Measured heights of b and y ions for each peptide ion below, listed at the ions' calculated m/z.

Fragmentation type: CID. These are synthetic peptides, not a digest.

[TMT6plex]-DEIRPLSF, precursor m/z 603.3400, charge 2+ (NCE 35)
253.1183	21	y2
366.2024	2	y3
372.2161	21	b4²⁺
420.7425	65	b5²⁺
463.2551	87	y4
477.2845	81	b6²⁺
520.8005	100	b7²⁺
587.3238	1	b3
743.4249	82	b4
840.4777	1	b5
953.5618	34	b6
1040.5938	6	b7

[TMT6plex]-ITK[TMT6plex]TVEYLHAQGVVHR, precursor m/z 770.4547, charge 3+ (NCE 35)
312.1779	2	y2
343.2543	6	b1
401.2836	4	b3²⁺
411.2463	8	y3
444.3019	6	b2
451.8074	10	b4²⁺
452.2490	15	y8²⁺
501.3416	21	b5²⁺
508.7910	2	y9²⁺
510.3147	4	y4
565.8629	73	b6²⁺
567.3362	25	y5
590.3227	4	y10²⁺
647.3946	94	b7²⁺
654.8440	6	y11²⁺
695.3947	31	y6
704.3782	100	y12²⁺
754.9020	6	y13²⁺
772.4661	6	b9²⁺
801.5599	2	b3
807.9846	25	b10²⁺
872.0139	17	b11²⁺
900.5247	23	b12²⁺
902.6075	4	b4
903.4908	52	y8
933.5310	8	y14²⁺
950.0588	19	b13²⁺
984.0549	27	y15²⁺
999.5930	29	b14²⁺
1001.6760	6	b5
1016.5748	15	y9
1068.1226	67	b15²⁺
1130.7185	10	b6
1179.6382	12	y10
1293.7819	4	b7
1308.6808	12	y11
1406.8660	15	b8
1407.7491	10	y12

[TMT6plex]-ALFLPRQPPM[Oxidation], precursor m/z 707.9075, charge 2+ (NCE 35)
263.1060	12	y2
301.2073	39	b1
360.1588	36	y3
414.2914	39	b2
464.3025	26	b6²⁺
488.2173	2	y4
501.2655	2	y8²⁺
528.3318	82	b7²⁺
557.8075	2	y9²⁺
561.3598	59	b3
576.8582	27	b8²⁺
625.3846	27	b9²⁺
644.3185	10	y5
674.4438	100	b4
741.3712	64	y6
771.4966	4	b5
854.4553	29	y7
927.5977	27	b6
1001.5237	35	y8
1055.6564	49	b7
1114.6078	32	y9
1152.7091	2	b8

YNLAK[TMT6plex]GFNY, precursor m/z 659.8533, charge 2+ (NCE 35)
278.1135	44	b2
296.1241	35	y2
391.1976	24	b3
410.2499	2	b5²⁺
429.2396	6	y5²⁺
438.7607	1	b6²⁺
443.1925	7	y3
462.2347	13	b4
464.7581	3	y6²⁺
500.2140	20	y4
512.2949	25	b7²⁺
521.3002	69	y7²⁺
569.3163	87	b8²⁺
578.3217	20	y8²⁺
819.4926	100	b5
857.4719	72	y5
876.5141	18	b6
928.5090	68	y6
1023.5825	84	b7
1041.5930	21	y7
1137.6254	2	b8

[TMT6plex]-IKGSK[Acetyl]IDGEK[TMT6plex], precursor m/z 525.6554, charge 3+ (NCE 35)
281.6735	1	y3²⁺
308.2050	2	b4²⁺
339.1870	2	y4²⁺
376.2757	100	y1
393.2578	57	b5²⁺
395.7290	10	y5²⁺
449.7998	55	b6²⁺
471.3492	18	b2
480.7818	15	y6²⁺
505.3183	28	y2
507.3133	52	b7²⁺
528.3707	2	b3
535.8240	5	b8²⁺
552.8085	4	y8²⁺
562.3398	49	y3
600.3453	90	b9²⁺
615.4027	12	b4
616.8560	5	y9²⁺
677.3668	97	y4
785.5082	20	b5
790.4508	29	y5
898.5923	2	b6

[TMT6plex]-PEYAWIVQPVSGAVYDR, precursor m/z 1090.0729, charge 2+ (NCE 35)
453.2092	3	y3
456.2656	35	b2
546.2776	2	y10²⁺
552.2776	2	y4
619.3289	36	b3
623.3148	4	y5
680.3362	8	y6
690.3660	65	b4
745.3936	13	y13²⁺
767.3682	15	y7
866.4366	7	y8
876.4453	89	b5
926.9650	3	y16²⁺
963.4894	91	y9
989.5294	100	b6
1190.6165	71	y11
1216.6564	67	b8
1303.7004	49	y12
1313.7091	1	b9
1412.7776	8	b10
1489.7798	39	y13
1499.8096	2	b11
1556.8311	2	b12
1560.8169	22	y14
1627.8682	4	b13
1723.8802	22	y15
1726.9365	4	b14
1852.9229	1	y16
1889.9999	2	b15

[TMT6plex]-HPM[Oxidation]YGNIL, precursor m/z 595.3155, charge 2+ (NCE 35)
245.1860	1	y2
367.2291	16	b1
387.6939	3	b4²⁺
416.2504	3	y4
464.2819	2	b2
473.2261	57	b6²⁺
529.7682	100	b7²⁺
579.3137	4	y5
611.3173	6	b3
774.3806	4	b4
823.4019	12	y7
831.4021	3	b5
945.4450	6	b6

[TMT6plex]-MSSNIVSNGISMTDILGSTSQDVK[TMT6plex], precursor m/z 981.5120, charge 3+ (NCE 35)
359.7185	2	y4²⁺
361.2107	4	b1
376.2757	87	y1
475.3441	31	y2
525.7851	2	y8²⁺
535.2748	2	b3
582.3271	6	y9²⁺
590.3711	38	y3
638.8691	2	y10²⁺
649.3177	6	b4
718.4297	56	y4
762.4017	40	b5
805.4617	69	y5
855.9427	4	y14²⁺
861.4702	100	b6
906.5094	48	y6
912.4847	2	y15²⁺
940.9955	4	y16²⁺
948.5022	40	b7
993.5414	38	y7
998.0169	2	y17²⁺
1041.5330	6	y18²⁺
1050.5629	96	y8
1062.5452	21	b8
1091.0671	6	y19²⁺
1119.5665	8	b9
1163.6470	15	y9
1232.6506	90	b10
1276.7310	6	y10
1319.6826	10	b11
1391.7579	2	y11
1450.7231	12	b12
1551.7709	8	b13
1666.7977	6	b14
1779.8818	8	b15
1892.9659	10	b16
1949.9873	2	b17

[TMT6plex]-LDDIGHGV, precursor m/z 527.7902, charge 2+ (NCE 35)
175.1077	2	y2
312.1666	11	y3
343.2543	7	b1
356.6667	1	y7²⁺
369.1881	8	y4
440.7399	98	b6²⁺
458.2812	17	b2
469.2507	100	b7²⁺
482.2722	46	y5
573.3082	70	b3
597.2991	6	y6
686.3922	33	b4
712.3260	8	y7
743.4137	34	b5
880.4726	5	b6

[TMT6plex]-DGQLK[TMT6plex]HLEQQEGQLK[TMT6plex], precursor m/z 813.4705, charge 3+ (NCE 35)
345.1971	51	b1
376.2757	51	y1
489.3598	29	y2
500.8132	22	b5²⁺
530.2772	18	b3
569.3427	60	b6²⁺
617.4184	13	y3
625.8847	60	b7²⁺
643.3613	11	b4
674.4398	73	y4
690.4060	84	b8²⁺
719.8962	16	y10²⁺
754.4353	76	b9²⁺
803.4824	44	y5
818.4646	18	b10²⁺
882.9859	87	b11²⁺
898.5251	22	y11²⁺
911.4966	20	b12²⁺
931.5410	27	y6
955.0672	13	y12²⁺
975.5259	56	b13²⁺
1000.6191	20	b5
1019.0965	9	y13²⁺
1032.0679	42	b14²⁺
1047.6072	100	y14²⁺
1059.5996	29	y7
1137.6781	11	b6
1188.6422	36	y8
1250.7621	9	b7
1301.7262	16	y9
1379.8047	4	b8
1438.7852	9	y10

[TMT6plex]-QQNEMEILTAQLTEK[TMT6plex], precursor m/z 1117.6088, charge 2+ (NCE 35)
358.2288	8	b1
376.2757	24	y1
486.2874	11	b2
505.3183	15	y2
600.3303	15	b3
606.3660	31	y3
719.4501	26	y4
729.3729	42	b4
847.5087	24	y5
860.4134	27	b5
874.9688	1	y13²⁺
918.5458	44	y6
989.4559	100	b6
1019.5934	62	y7
1102.5400	36	b7
1132.6775	43	y8
1215.6241	57	b8
1245.7616	34	y9
1316.6718	22	b9
1374.8042	22	y10
1387.7089	11	b10
1505.8446	24	y11
1515.7675	22	b11
1628.8516	11	b12
1634.8872	7	y12
1729.8992	5	b13
1748.9302	10	y13
1858.9418	11	b14
1876.9888	10	y14

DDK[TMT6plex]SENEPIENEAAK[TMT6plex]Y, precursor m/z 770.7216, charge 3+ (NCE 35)
402.7005	4	b5²⁺
459.7220	6	b6²⁺
524.2432	9	b7²⁺
527.2744	6	y7²⁺
539.3391	39	y2
572.7696	13	b8²⁺
588.3190	9	b3
610.3762	57	y3
629.3116	26	b9²⁺
632.3428	52	y9²⁺
675.3511	7	b4
681.4133	81	y4
693.8329	52	b10²⁺
696.8641	15	y10²⁺
750.8544	33	b11²⁺
753.8855	30	y11²⁺
804.3937	15	b5
810.4559	9	y5
815.3757	100	b12²⁺
818.4068	4	y12²⁺
850.8943	61	b13²⁺
886.4128	56	b14²⁺
918.4366	11	b6
924.4988	28	y6
1040.5518	6	y14²⁺
1047.4792	50	b7
1053.5414	17	y7
1065.0417	4	b15²⁺
1098.0652	4	y15²⁺
1257.6160	7	b9
1263.6782	6	y9
1386.6586	6	b10